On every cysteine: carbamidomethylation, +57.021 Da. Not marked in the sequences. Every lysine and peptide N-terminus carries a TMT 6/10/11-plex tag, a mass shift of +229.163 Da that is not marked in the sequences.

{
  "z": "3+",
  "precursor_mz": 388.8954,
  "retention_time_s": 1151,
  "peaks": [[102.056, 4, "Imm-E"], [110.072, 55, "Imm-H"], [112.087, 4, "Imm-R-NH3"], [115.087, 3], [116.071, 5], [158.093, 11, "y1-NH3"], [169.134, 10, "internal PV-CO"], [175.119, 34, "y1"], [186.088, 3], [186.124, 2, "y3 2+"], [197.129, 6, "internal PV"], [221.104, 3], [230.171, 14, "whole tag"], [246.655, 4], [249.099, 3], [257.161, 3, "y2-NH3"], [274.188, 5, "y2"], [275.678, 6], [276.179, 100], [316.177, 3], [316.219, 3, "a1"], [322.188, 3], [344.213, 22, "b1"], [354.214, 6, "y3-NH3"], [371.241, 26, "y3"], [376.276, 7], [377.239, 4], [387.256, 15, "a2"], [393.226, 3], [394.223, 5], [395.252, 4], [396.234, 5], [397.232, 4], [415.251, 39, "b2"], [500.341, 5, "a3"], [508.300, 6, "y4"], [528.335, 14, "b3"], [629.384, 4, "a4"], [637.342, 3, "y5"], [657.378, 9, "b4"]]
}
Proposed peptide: NAIEHPVR
ID confidence: secure, 99%
Runners-up: none close
Calculated mass: 1163.6614 Da; Error: +2.5 ppm; Intensity explained: 65%; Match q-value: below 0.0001; Protein match: Transmembrane 9 superfamily member 2 (Tm9sf2, P58021); Protein's organism: Mus musculus

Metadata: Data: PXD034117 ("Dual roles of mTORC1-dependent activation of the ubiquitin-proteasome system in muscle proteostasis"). The sample was prepared from Mus musculus. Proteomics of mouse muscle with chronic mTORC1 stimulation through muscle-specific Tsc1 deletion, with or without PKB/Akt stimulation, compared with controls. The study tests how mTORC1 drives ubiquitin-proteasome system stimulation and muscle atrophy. Gastrocnemius or tibialis anterior lysed in SDC, trypsin digested, TMT 10-plex labeled, high-pH fractionated into 12 fractions; nanoLC (EASY-nLC 1000, C18, 90 min gradient) on Q Exactive HF, HCD. Sample details: material: skeletal muscle. The protease used was trypsin. Analysis was carried out on Q Exactive HF.